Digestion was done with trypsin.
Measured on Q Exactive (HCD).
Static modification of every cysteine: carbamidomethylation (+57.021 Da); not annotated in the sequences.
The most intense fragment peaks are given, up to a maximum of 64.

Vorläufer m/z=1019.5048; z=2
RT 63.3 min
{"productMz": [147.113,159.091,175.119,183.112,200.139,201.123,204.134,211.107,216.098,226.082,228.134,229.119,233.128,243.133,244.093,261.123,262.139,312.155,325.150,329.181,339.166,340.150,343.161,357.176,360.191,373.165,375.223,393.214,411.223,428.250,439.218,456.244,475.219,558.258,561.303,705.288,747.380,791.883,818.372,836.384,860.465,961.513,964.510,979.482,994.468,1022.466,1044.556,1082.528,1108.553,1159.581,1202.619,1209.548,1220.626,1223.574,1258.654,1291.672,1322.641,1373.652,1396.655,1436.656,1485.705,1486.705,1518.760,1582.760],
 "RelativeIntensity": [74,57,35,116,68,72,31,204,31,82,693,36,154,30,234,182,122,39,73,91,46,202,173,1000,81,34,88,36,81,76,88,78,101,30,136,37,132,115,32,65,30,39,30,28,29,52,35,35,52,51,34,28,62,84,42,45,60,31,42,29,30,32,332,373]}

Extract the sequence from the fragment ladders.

A precursor at m/z 1019.5048 with charge 2+ means a neutral mass of 2036.995 Da.

Beginning at water plus a proton (19.018), read the y ions from the C-terminus:
y1 147.113: +128.095 = K
y2 262.139: +115.026 = D
y3 375.223: +113.084 = L/I
y4 561.303: +186.080 = W
y5 747.380: +186.077 = W
y6 860.465: +113.085 = L/I
y7 961.513: +101.048 = T
y8 1108.553: +147.040 = M(+15.99)
y9 1223.574: +115.021 = D
y10 1322.641: +99.067 = V
y11 1485.705: +163.064 = Y
y12 1582.760: +97.055 = P
MH+ minus the last y ion: 455.24 = an unresolved gap

The b series is read from the N-terminus and starts from a proton (1.007):
b2 228.134: +227.127 = a mass that would fit A + R, or L/I + N, or Q + V
b3 357.176: +129.042 = E
b4 456.244: +99.068 = V

So far the sequence reads {227.127}EVPYVDM(ox)TLWWLDK, with masses in place of the unread parts. I and L are not distinguished.

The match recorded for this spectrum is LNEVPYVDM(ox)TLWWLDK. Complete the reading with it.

LN accounts for the 227.127 gap (calc. 227.127).
The peptide's calculated mass is 2036.992 Da.

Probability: 0.99
Identified fragments: y1 147.113; immonium W 159.091; a2 200.139; internal-EV-CO 201.123; b2-NH3 211.107; internal-NE-CO 216.098; internal-NE-H2O 226.082; b2 228.134; internal-EV 229.119; internal-PY-CO 233.128; internal-NE 244.093; internal-PY 261.123; y2 262.139; internal-NEV-H2O 325.150; a3 329.181; b3-H2O 339.166; b3-NH3 340.150; internal-NEV 343.161; b3 357.176; internal-VPY 360.191; internal-WW 373.165; y3 375.223; a4 428.250; b4-NH3 439.218; b4 456.244; internal-PYVD 475.219; y4 561.303; y5 747.380; y12^2+ 791.883; y6 860.465; y7 961.513; y8-CH4SO 1044.556; y8 1108.553; y9-CH4SO 1159.581; y9 1223.574; y10 1322.641; y11 1485.705; y11 isotope 1486.705; y12-CH4SO 1518.760; y12 1582.760